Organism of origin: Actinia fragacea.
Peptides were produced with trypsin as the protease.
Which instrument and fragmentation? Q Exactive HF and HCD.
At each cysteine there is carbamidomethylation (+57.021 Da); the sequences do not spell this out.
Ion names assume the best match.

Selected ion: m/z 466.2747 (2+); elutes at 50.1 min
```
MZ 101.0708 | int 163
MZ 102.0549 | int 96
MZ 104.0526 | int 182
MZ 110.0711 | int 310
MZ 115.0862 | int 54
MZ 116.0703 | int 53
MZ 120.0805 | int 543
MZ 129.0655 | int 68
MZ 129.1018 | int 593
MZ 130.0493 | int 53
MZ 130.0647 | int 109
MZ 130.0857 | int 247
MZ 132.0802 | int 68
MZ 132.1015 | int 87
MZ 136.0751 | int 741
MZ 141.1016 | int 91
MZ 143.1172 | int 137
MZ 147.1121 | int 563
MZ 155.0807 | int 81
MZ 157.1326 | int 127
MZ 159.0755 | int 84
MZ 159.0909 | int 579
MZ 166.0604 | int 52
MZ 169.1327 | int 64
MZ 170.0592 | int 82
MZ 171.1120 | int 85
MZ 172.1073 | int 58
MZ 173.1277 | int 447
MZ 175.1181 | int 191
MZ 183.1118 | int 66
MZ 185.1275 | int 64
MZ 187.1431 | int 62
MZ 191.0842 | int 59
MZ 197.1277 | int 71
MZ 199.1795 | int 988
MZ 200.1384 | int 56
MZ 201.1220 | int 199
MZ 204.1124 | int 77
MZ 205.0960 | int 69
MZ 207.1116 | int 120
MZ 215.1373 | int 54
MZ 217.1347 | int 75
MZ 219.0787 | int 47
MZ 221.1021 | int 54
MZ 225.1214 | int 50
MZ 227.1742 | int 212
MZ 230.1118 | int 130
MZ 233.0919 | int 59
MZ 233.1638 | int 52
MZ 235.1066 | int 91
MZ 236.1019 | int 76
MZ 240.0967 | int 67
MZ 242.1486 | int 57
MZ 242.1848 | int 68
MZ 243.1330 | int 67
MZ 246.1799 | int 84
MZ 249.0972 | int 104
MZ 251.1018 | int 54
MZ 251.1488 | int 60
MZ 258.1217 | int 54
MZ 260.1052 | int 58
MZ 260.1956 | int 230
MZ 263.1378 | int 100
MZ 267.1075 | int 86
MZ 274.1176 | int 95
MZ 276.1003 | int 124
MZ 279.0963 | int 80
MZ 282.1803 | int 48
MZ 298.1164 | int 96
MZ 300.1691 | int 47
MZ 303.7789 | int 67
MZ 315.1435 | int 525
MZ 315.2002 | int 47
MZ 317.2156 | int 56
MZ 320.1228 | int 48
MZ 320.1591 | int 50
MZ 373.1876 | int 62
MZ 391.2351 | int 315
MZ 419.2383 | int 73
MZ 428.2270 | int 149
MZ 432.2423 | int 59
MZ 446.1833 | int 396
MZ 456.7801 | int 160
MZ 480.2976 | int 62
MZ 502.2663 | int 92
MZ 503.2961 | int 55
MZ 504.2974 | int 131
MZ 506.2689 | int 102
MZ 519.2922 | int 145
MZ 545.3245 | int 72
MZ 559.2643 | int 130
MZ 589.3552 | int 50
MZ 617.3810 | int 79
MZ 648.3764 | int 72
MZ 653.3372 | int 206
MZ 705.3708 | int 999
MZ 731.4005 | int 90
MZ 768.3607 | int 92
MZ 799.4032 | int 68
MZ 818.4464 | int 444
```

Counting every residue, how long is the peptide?
Residues: 7.

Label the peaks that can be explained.
147.1121 (y1), 260.1956 (y2), 391.2351 (y3), 519.2922 (y4), 705.3708 (y5), 227.1742 (b2), 129.1018 (y1-H2O), 130.0857 (y1-NH3), 242.1848 (y2-H2O), 502.2663 (y4-NH3), 199.1795 (a2), 373.1876 (internal QMI), 428.2270 (internal IWQ), 446.1833 (internal WQM), 559.2643 (internal IWQM), 101.0708 (Q immonium), 104.0526 (M immonium), 159.0909 (W immonium)

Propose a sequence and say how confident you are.
- IIWQMIK (very strong)

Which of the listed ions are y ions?
y1, y2, y3, y4 and y5.

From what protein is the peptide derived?
Isocitrate dehydrogenase [NADP] (LOC116303639, A0A6P8IQ88, Actinia tenebrosa), residues 59 to 65.